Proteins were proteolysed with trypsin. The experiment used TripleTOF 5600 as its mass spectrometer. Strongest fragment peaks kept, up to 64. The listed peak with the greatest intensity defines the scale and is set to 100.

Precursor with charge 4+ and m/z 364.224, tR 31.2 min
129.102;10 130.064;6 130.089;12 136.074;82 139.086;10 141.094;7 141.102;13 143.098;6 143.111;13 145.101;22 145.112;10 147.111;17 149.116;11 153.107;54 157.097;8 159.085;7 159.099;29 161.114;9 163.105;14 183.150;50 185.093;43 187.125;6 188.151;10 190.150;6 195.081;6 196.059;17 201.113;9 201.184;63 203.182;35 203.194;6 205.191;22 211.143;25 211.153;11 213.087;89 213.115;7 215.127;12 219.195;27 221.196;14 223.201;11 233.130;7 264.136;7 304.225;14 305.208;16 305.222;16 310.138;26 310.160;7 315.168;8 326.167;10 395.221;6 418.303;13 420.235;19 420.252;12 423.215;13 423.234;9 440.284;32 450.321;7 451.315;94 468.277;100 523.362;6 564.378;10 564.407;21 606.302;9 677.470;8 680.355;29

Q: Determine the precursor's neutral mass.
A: By the relation M = (m/z − 1.00728) × 4, M is 1452.867 Da.

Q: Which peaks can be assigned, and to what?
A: 468.277 (b1), 451.315 (y1), 136.074 (immonium Y), 440.284 (a1), 680.355 (b3), 310.138 (int(PDP)), 564.407 (y2)

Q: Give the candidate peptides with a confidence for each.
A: (+304.21)-YPDPLIK(+304.21)
P(correct): 90%

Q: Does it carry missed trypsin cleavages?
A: None present.

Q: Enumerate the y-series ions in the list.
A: y1 and y2.

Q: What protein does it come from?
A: Small ribosomal subunit protein eS4 (RPS4X, P62705), residues 149 to 155; the same sequence is also encoded elsewhere (other genes: 1).

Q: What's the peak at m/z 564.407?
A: mz=564.407; ion=y2; description=the last 2 residues (IK), charge 1+